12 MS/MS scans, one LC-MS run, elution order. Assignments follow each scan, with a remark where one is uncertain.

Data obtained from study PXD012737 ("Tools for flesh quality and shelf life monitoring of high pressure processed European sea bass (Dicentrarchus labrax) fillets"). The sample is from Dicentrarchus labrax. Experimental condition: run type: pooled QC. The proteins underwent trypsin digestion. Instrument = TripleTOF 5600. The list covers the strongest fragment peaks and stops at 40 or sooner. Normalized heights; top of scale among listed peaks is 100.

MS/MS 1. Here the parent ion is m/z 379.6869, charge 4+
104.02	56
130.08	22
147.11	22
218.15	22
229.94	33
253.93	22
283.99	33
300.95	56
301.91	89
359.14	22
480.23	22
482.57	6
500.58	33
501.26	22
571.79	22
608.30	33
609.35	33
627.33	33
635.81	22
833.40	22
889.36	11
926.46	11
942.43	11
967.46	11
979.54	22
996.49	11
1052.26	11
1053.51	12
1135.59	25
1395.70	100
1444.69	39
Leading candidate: C(+71.04)AQYKKDGADFAK
ID confidence: 90%
Competing matches: none found
Calculated mass: 1514.7188 Da
Matched peaks: 608.30 = y6, 130.08 = y1-17, 147.11 = y1, 218.15 = y2, 571.79 = y10^2, 979.54 = y9

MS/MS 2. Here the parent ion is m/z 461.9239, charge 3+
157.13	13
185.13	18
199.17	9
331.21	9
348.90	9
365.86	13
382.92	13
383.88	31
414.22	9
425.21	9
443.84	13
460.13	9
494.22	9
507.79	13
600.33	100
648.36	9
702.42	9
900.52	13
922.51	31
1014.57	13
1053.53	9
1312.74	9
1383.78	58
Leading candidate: ALGQNPTNKDVVK
ID confidence: 90%
Competing matches: none found
Calculated mass: 1382.7518 Da
Matched peaks: 600.33 = y11^2, 185.13 = b2, 157.13 = a2, 507.79 = y9^2, 900.52 = y8, 1014.57 = y9, 648.36 = y12-17^2, 702.42 = y6, 1312.74 = y12

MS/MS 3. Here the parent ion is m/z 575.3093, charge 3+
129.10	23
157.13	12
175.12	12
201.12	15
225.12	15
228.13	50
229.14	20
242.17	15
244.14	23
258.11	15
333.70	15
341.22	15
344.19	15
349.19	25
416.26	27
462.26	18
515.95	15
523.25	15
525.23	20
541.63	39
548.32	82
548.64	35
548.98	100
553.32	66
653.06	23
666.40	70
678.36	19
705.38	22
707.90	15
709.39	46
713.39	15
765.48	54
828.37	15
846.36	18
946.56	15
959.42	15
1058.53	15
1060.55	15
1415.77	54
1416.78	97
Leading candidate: TPGLM(+15.99)ENSLVIHQLR
ID confidence: 99%
Competing matches: none found
Calculated mass: 1722.9087 Da
Matched peaks: 666.40 = y5, 553.32 = y4, 765.48 = y6, 228.13 = a3, 541.63 = y14^3, 416.26 = y3, 678.36 = y11^2, 846.36 = b8, 333.70 = y5^2, 828.37 = b8-18, 1058.53 = b10, 175.12 = y1

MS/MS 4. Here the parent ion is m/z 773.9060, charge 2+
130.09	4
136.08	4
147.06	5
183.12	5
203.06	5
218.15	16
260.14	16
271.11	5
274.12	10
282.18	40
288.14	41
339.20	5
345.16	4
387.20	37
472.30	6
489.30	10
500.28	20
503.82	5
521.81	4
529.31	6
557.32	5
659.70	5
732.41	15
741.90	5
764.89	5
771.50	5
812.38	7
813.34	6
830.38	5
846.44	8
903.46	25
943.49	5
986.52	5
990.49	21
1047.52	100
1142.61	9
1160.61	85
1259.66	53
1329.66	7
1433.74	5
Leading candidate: IC(+71.04)VIGSGNWGSAIAK
ID confidence: 99%
Competing matches: none found
Calculated mass: 1545.7973 Da
Matched peaks: 1047.52 = y11, 1160.61 = y12, 1259.66 = y13, 288.14 = b2, 387.20 = b3, 903.46 = y9, 990.49 = y10, 500.28 = b4, 218.15 = y2, 260.14 = a2, 732.41 = y7, 274.12 = internal C(+71.04)V, 489.30 = y5, 1142.61 = y12-18, 846.44 = y8, 1329.66 = b13, 529.31 = y6-17, 557.32 = b5, 764.89 = parent-18^2, 1433.74 = y14

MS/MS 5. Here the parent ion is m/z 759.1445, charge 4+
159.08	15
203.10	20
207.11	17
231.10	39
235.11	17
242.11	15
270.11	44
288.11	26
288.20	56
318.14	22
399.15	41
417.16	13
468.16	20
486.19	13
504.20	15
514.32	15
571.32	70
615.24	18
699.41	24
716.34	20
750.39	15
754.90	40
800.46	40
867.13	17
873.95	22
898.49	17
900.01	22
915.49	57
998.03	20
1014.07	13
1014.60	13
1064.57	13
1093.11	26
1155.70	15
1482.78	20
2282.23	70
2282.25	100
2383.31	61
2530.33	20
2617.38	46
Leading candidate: DATESFTPGTVEYRPVAIALDTKGPEIR
ID confidence: 90%
Competing matches: none found
Calculated mass: 3032.5455 Da
Matched peaks: 2282.25 = y21, 571.32 = y5, 2383.31 = y22, 915.49 = y8, 288.20 = y2, 2617.38 = y24, 270.11 = b3-18, 399.15 = b4-18, 754.90 = parent-17^4, 800.46 = y7, 1093.11 = y20^2, 699.41 = y6, 900.01 = y16^2, 2530.33 = y23, 159.08 = a2, 504.20 = b5, 1014.07 = y18^2, 417.16 = b4, 486.19 = b5-18, 1064.57 = y19^2

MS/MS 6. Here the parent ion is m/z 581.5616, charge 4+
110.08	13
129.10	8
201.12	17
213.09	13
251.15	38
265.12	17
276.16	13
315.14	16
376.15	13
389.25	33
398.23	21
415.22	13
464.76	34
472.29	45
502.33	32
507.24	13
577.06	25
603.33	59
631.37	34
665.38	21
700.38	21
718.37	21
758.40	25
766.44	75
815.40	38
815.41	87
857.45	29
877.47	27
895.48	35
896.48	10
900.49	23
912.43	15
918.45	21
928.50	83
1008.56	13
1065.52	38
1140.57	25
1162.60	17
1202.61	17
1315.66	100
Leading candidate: IHFGTTGKLSSADIETYLLEK
ID confidence: 90%
Competing matches: none found
Calculated mass: 2322.2107 Da
Matched peaks: 1315.66 = b13, 766.44 = y6, 251.15 = b2, 895.48 = y7, 502.33 = y4, 877.47 = y7-18, 577.06 = parent-18^4, 398.23 = b3, 665.38 = y5, 276.16 = y2, 507.24 = internal IETY, 1008.56 = y8, 129.10 = y1-18

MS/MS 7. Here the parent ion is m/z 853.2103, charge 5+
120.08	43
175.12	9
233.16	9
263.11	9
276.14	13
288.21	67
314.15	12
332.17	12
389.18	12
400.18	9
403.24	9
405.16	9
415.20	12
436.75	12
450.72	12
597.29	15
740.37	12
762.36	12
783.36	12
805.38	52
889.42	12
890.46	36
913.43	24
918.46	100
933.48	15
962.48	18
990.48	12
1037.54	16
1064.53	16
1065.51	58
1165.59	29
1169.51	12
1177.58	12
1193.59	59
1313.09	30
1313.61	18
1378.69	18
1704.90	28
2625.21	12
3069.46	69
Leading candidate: FRC(+71.04)PETLFQPSFIGMESAGIHETAYNSIMKC(+71.04)DIDIR
ID confidence: 90%
Competing matches: none found
Calculated mass: 4261.0105 Da
Matched peaks: 918.46 = b7, 3069.46 = y27, 288.21 = y2, 1193.59 = b9, 1065.51 = b8, 805.38 = b6, 120.08 = imm. F, 890.46 = a7, 1313.09 = y23^2, 1165.59 = a9, 913.43 = b15^2, 962.48 = y25^3, 1378.69 = y11, 1064.53 = y8, 597.29 = b9^2, 933.48 = y7, 276.14 = internal FQ, 450.72 = b7-18^2, 762.36 = y12-18^2, 990.48 = y16^2, 2625.21 = y23, 175.12 = y1, 403.24 = y3

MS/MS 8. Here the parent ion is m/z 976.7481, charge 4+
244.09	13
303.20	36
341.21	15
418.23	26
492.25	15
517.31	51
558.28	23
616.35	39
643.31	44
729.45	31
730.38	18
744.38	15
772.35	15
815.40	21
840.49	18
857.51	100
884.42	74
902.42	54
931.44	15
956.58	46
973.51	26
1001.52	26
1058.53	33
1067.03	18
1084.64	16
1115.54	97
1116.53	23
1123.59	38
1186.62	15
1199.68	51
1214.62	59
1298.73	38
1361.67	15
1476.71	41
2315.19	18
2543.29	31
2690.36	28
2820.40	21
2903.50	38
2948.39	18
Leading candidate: RGTGGVDTASVGGVFDISNADRLGSSEVDQVQLVVDGVK
ID confidence: 99%
Competing matches: none found
Calculated mass: 3902.9610 Da
Matched peaks: 857.51 = y8, 1115.54 = b13, 884.42 = b10-18, 1214.62 = b14, 902.42 = b10, 517.31 = y5, 1199.68 = y11, 956.58 = y9, 643.31 = b7, 1476.71 = b16, 1298.73 = y12, 2903.50 = y28, 303.20 = y3, 1058.53 = b12, 729.45 = y7, 2543.29 = y24, 2690.36 = y25, 1001.52 = y29^3, 418.23 = y4, 558.28 = b13^2, 815.40 = b9, 840.49 = y8-17, 1067.03 = b22^2, 2315.19 = y22, 2948.39 = b30, 1084.64 = y10, 1186.62 = a14, 492.25 = b11-18^2, 1361.67 = b15

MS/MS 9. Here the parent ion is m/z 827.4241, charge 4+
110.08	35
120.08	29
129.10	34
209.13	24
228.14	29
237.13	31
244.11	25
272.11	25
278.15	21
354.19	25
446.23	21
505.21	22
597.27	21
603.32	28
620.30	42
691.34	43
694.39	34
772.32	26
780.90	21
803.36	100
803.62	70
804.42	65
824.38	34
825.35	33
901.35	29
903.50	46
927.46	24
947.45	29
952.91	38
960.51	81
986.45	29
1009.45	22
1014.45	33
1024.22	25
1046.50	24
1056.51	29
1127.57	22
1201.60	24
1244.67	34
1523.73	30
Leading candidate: HVFGESDELIGQKTAHALENGLGVIAC(+71.04)IGEK
ID confidence: 90%
Competing matches: none found
Calculated mass: 3305.6714 Da
Matched peaks: 960.51 = y9, 804.42 = y7, 903.50 = y8, 691.34 = y6, 620.30 = y5, 1244.67 = y12, 1014.45 = b9, 237.13 = b2, 1523.73 = b14-18, 120.08 = imm. F, 901.35 = b8, 986.45 = a9, 772.32 = b7

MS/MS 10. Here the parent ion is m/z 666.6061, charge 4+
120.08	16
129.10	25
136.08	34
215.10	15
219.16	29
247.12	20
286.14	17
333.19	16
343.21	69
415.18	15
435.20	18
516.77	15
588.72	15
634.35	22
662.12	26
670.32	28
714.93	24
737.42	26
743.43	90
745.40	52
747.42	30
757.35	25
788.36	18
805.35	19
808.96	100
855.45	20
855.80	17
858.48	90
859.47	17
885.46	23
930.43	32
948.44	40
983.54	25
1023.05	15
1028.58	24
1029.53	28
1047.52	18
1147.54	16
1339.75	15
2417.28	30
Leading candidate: VFDKEGNGTVMGAELRIVLSTLGEK
ID confidence: 90%
Competing matches: none found
Calculated mass: 2662.4000 Da
Matched peaks: 808.96 = y15^2, 743.43 = y14^2, 858.48 = y16^2, 948.44 = b9, 930.43 = b9-18, 747.42 = y7, 2417.28 = y23, 129.10 = y1-18, 714.93 = y13^2, 634.35 = y6, 855.45 = y24^3, 1047.52 = b10, 1023.05 = y20^2

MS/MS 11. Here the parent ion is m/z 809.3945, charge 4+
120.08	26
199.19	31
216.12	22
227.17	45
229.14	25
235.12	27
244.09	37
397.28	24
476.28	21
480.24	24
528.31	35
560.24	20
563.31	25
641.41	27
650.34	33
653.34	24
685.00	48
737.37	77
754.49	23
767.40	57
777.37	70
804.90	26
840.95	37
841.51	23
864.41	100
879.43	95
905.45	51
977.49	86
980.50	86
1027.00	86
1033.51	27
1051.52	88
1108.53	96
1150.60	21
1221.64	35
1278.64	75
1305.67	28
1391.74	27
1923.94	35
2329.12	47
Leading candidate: DIKEKLC(+71.04)YVALDFEQEMQTAASSSSLEK
ID confidence: 60%
Competing matches: none found
Matched peaks: 1108.53 = y11, 879.43 = y9, 980.50 = y10, 737.37 = y7, 650.34 = y6, 235.12 = b4-17^2, 120.08 = imm. F, 804.90 = parent-18^4, 563.31 = y5
Likely interfering peptide: LIIGLMLSPAEFDAK (2+), giving 397.28 = b4, 754.49 = b7, 864.41 = y8, 1278.64 = y12, 1391.74 = y13

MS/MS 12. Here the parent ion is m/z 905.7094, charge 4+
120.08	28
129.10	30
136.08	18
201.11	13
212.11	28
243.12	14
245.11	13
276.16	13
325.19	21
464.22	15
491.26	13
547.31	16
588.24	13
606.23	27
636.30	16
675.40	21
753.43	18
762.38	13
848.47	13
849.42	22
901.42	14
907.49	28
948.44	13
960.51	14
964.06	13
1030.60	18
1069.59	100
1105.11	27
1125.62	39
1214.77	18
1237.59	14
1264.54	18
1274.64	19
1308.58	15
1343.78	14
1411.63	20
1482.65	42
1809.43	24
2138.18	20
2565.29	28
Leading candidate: YGKDATNVGDEGGFAPNILENNEALELLKSAIEK
ID confidence: 90%
Competing matches: none found
Calculated mass: 3618.8053 Da
Matched peaks: 1069.59 = y19^2, 1482.65 = b15, 129.10 = y1-18, 120.08 = imm. F, 212.11 = internal PN, 907.49 = y16^2, 1105.11 = y20^2, 849.42 = b8, 325.19 = internal PNI, 675.40 = y6, 1411.63 = b14, 2138.18 = y19, 136.08 = imm. Y, 1030.60 = y9, 1264.54 = b13, 636.30 = b6, 547.31 = y5, 464.22 = b4, 1343.78 = y12, 276.16 = y2, 964.06 = y17^2